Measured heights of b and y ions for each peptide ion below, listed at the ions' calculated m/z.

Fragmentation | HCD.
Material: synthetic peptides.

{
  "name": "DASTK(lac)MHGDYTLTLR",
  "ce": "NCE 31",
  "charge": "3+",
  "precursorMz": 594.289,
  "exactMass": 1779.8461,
  "ms2": [[175.119, 439, "y1"], [187.071, 999, "b2"], [251.671, 21, "y4++"], [274.103, 60, "b3"], [288.203, 78, "y2"], [302.195, 55, "y5++"], [375.151, 44, "b4"], [383.727, 40, "y6++"], [441.240, 34, "y7++"], [502.335, 278, "y4"], [508.211, 17, "b9++"], [538.280, 445, "y9++"], [575.267, 17, "b5"], [603.382, 259, "y5"], [603.800, 286, "y10++"], [703.858, 422, "y11++"], [754.382, 460, "y12++"], [766.446, 232, "y6"], [797.898, 926, "y13++"], [833.417, 52, "y14++"], [881.473, 57, "y7"], [900.388, 8, "b8"], [938.494, 495, "y8"], [1015.415, 8, "b9"], [1075.553, 350, "y9"], [1178.478, 9, "b10"], [1206.594, 107, "y10"]]
}

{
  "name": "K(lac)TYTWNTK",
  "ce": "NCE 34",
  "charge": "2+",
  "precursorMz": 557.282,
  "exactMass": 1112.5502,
  "ms2": [[147.113, 379, "y1"], [248.160, 246, "y2"], [302.171, 317, "b2"], [362.203, 440, "y3"], [465.234, 101, "b3"], [548.283, 501, "y4"], [566.282, 59, "b4"], [649.330, 540, "y5"], [812.394, 999, "y6"], [913.441, 688, "y7"]]
}

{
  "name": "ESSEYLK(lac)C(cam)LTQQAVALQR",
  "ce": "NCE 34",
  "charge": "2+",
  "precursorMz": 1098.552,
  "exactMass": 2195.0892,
  "ms2": [[175.119, 999, "y1"], [217.082, 232, "b2"], [303.178, 269, "y2"], [304.114, 111, "b3"], [416.262, 319, "y3"], [487.299, 632, "y4"], [586.367, 126, "y5"], [657.404, 176, "y6"], [785.463, 272, "y7"], [913.521, 159, "y8"], [1014.569, 574, "y9"], [1127.653, 381, "y10"]]
}

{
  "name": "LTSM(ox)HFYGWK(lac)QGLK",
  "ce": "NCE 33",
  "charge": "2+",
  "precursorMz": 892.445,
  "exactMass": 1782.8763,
  "ms2": [[147.113, 727, "y1"], [215.139, 95, "b2"], [260.197, 122, "y2"], [317.218, 537, "y3"], [445.277, 321, "y4"], [586.265, 96, "b5"], [645.393, 282, "y5"], [668.346, 421, "y10++"], [733.334, 229, "b6"], [785.380, 78, "y12++"], [831.472, 99, "y6"], [835.903, 98, "y13++"], [888.494, 811, "y7"], [1051.557, 999, "y8"], [1139.498, 137, "b9"], [1198.625, 849, "y9"], [1335.684, 397, "y10"]]
}